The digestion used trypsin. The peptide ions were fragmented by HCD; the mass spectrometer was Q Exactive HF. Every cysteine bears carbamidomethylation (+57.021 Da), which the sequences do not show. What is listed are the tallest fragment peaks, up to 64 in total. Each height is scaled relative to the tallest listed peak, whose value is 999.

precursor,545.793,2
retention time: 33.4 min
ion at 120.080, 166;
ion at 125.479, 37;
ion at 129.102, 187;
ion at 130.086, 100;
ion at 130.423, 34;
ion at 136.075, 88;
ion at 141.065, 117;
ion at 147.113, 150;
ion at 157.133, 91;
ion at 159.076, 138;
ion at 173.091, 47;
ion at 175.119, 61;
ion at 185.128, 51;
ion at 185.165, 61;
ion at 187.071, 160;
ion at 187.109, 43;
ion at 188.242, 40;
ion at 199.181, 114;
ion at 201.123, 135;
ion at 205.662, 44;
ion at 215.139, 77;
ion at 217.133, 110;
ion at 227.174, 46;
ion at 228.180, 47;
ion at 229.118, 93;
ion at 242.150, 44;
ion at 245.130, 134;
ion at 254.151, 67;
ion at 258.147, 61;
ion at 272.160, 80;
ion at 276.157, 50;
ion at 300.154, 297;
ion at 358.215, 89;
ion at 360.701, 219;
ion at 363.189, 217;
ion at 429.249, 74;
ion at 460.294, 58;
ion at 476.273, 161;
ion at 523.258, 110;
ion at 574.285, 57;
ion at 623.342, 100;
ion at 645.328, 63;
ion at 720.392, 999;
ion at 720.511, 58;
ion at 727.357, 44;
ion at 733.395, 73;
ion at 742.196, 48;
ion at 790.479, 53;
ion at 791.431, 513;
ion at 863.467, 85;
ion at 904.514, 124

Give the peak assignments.
y_1 +K 147.113, y_2 +E 276.157, y_3 +S 363.189, y_4 +L 476.273, y_5 +F 623.342, y_6 +P 720.392, y_6++ 360.701, y_7 +A 791.431, y_8 +I 904.514, b_2 +AD 187.071, b_3 +I 300.154, y_1-H2O 129.102, y_1-NH3 130.086, y_2-H2O 258.147, a_2 159.076, a_3 272.160, int IA-CO 157.133, int IA 185.128, int LS 201.123, int PF-CO 217.133, int DI 229.118, int PF 245.130, int PFL 358.215, int IAPF 429.249, int PFLSE 574.285, immonium F 120.080

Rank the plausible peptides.
ADIAPFLSEK
P(correct): 0.99
Runners-up: -

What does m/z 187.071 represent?
That's b_2 at m/z 187.071, in other words the first 2 residues (AD), charge 1+.